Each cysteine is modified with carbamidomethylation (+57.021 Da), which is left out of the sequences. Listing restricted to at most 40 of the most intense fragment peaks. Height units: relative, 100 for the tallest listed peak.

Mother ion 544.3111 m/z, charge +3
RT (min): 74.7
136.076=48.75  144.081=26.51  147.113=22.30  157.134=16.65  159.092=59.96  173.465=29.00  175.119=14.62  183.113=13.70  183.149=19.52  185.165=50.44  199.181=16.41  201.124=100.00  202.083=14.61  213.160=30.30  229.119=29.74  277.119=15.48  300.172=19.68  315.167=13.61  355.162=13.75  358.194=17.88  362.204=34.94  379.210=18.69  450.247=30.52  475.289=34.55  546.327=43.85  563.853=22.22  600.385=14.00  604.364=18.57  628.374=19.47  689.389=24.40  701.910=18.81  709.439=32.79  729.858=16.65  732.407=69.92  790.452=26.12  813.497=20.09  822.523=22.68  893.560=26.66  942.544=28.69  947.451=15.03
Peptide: DLFETVINVVKPTR (prob. 0.90)
Modified residues: none | Monoisotopic mass: 1629.9090 Da | Precursor error: +1.5 ppm | Explained intensity: 21% | Cleavages seen: 6 of 13 | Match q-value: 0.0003 | Neutral mass: 1629.911 Da | Order taken from the database: D1-L2, T5-I7, N8-V9, V10-T13
Peaks accounted for:
136.076=48.75[none]  144.081=26.51[none]  147.113=22.30[none]  157.134=16.65[none]  159.092=59.96[none]  173.465=29.00[none]  175.119=14.62[y(1)]  183.113=13.70[none]  183.149=19.52[none]  185.165=50.44[none]  199.181=16.41[none]  201.124=100.00[a(2)]  202.083=14.61[none]  213.160=30.30[none]  229.119=29.74[b(2)]  277.119=15.48[none]  300.172=19.68[none]  315.167=13.61[none]  355.162=13.75[none]  358.194=17.88[none]  362.204=34.94[none]  379.210=18.69[none]  450.247=30.52[none]  475.289=34.55[none]  546.327=43.85[none]  563.853=22.22[y(10)++]  600.385=14.00[y(5)]  604.364=18.57[none]  628.374=19.47[y(11)++]  689.389=24.40[none]  701.910=18.81[y(12)++]  709.439=32.79[none]  729.858=16.65[none]  732.407=69.92[none]  790.452=26.12[none]  813.497=20.09[y(7)]  822.523=22.68[none]  893.560=26.66[none]  942.544=28.69[none]  947.451=15.03[none]

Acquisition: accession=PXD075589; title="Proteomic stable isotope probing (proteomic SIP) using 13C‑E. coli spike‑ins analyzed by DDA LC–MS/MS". Sample conditions: organism: mouse gut microbiome with Escherichia coli spike-in; material: feces peptides spiked with E. coli peptides; treatment: 13C-labeled E. coli peptide spike-in; dose: 2 atom% 13C. Proteins were cut into peptides with trypsin. Which instrument and fragmentation? Orbitrap Fusion and HCD.